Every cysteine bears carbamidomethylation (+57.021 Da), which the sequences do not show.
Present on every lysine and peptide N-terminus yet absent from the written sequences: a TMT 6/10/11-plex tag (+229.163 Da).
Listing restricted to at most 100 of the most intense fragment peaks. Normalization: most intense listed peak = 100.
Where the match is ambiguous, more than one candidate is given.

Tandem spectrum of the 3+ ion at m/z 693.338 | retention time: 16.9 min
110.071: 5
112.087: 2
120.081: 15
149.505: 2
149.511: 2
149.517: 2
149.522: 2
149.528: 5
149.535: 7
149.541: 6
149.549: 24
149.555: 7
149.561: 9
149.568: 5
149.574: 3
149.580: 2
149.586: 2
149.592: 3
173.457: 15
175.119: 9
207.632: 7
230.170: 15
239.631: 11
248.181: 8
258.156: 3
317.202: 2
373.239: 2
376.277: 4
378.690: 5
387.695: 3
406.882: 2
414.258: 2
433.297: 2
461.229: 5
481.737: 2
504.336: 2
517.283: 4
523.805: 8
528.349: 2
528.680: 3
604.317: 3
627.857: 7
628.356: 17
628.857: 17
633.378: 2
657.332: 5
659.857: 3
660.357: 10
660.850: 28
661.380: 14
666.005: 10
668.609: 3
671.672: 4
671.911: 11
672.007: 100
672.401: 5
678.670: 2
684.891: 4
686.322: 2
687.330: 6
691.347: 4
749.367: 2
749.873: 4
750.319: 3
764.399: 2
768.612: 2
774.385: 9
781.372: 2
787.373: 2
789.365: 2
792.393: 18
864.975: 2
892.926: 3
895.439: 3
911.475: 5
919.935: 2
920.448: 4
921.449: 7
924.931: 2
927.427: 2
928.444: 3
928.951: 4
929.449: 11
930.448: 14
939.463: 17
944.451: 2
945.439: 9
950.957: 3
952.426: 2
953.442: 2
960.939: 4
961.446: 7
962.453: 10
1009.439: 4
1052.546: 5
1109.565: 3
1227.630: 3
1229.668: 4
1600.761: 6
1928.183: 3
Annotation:
* 175.119 = y1
* 239.631 = y3++
* 781.372 = y14++
* 317.202 = b1
* 517.283 = b3
* 604.317 = b4
* 691.347 = b5
* 792.393 = b6
* 939.463 = b7
* 1052.546 = b8
* 1109.565 = b9
* 1600.761 = b14
* 414.258 = y3-CH4SO
* 461.229 = y3-NH3
* 207.632 = y3-CH4SO++
* 750.319 = y6-NH3
* 1009.439 = y9-NH3
* 749.367 = y14-CH4SO++
* 774.385 = b6-H2O
* 921.449 = b7-H2O
* 764.399 = a6
* 672.007 = precursor-CH4SO+++
* 687.330 = precursor-H2O+++
* 112.087 = Imm-R-NH3
* 120.081 = Imm-F
* 230.170 = tag ion
* 749.873 = y14-CH4SO++ M+1
Proposed sequence: SAESSTFLGTTSSDM[Oxidation]RR (99%)
PTMs: oxidation on M15 | Elemental formula: C81[13C]4H141N24[15N]O33S | Intensity explained: 40% | Backbone bonds with an ion: 10 of 16 | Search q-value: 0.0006 | Protein's organism: Homo sapiens | Observed mass: 2076.992 Da | Stretches of unproven order: A2-E3, T10-D14, M15-R16

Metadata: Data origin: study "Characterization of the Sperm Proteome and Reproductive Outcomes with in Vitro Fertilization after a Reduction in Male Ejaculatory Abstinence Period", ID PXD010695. The sample was sourced from Homo sapiens. Sperm proteins digested with trypsin; label-free LC-MS/MS proteomics and analysis of lysine modifications (trimethyl, butyryl, propionyl, malonyl). Enzymatic digestion was performed using trypsin. Instrument used: Orbitrap Fusion. Fragmentation used: HCD.